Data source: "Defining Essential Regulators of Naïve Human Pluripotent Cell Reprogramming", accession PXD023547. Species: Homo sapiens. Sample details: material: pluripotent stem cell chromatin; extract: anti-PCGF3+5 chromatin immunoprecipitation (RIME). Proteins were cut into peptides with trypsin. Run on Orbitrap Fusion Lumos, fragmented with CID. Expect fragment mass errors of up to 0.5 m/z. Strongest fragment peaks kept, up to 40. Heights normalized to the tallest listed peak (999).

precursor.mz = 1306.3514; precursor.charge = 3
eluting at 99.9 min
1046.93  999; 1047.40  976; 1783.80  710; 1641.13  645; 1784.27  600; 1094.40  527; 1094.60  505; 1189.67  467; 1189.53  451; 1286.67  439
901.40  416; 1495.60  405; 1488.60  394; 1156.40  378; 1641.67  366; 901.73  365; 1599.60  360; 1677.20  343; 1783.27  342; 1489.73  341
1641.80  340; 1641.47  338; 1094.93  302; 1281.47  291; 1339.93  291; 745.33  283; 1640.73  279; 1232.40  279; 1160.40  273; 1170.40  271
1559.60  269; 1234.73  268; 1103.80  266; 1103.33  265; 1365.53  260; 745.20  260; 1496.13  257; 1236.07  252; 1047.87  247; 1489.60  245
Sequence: [TMTpro]-IITITGTQDQIQNAQYLLQNSVK[GG]QYADVEGF
Certainty: 40%
Could also be: -
Labelled peaks: 1046.93 -> b16^2, 1783.80 -> b28^2, 1641.13 -> b25^2, 1094.40 -> y18^2, 1495.60 -> b23^2, 1281.47 -> b20^2, 745.33 -> b4, 1160.40 -> b18^2, 1170.40 -> y9, 1559.60 -> b24^2, 1103.80 -> b17^2, 1365.53 -> b22-H2O^2